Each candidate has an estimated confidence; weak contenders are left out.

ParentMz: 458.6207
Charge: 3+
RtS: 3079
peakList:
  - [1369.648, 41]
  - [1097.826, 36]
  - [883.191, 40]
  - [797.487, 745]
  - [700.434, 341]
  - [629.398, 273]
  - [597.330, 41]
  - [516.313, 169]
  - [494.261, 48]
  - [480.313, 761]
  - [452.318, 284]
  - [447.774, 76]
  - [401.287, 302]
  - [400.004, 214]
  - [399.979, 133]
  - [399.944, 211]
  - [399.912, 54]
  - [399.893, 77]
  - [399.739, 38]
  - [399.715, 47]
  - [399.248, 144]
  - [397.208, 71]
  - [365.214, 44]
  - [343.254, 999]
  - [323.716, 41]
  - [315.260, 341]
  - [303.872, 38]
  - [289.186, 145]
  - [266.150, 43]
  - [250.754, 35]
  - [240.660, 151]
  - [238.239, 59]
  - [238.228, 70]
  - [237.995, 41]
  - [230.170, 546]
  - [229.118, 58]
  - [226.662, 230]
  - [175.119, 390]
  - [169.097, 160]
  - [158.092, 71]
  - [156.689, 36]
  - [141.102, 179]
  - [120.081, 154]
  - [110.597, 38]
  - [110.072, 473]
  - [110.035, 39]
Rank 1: [TMT6plex]-LHPPAIDLLR (prob. 99%)
Modifications: a TMT 6/10/11-plex tag on the N-terminus
Formula: C61[13C]4H109N16[15N]O15
Calculated monoisotopic mass: 1372.8394 Da
Mass error: +0.7 ppm
Bonds covered: 8 of 9
Labelled peaks:
  343.254 b1
  480.313 b2
  797.487 y7
  230.170 whole tag
  110.072 Imm-H
  175.119 y1
  700.434 y6
  315.260 a1
  401.287 y3
  452.318 a2
  629.398 y5
  141.102 int PA-CO
  516.313 y4
  169.097 int PA
  240.660 b2^2+
  289.186 b3^2+
  399.248 y7^2+
  447.774 y8^2+
  397.208 int PAID
  158.092 y1-NH3
  229.118 int ID
  494.261 int PPAID
  266.150 int PPA

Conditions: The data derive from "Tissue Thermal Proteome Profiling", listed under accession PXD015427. The sample under study is from Rattus norvegicus. Heated tissue or blood lysates processed with modified SP3, trypsin digestion, TMT10 labelling; shotgun LC-MS/MS on Q Exactive and Orbitrap Fusion Lumos. The proteins underwent trypsin digestion. Ions fragmented via HCD.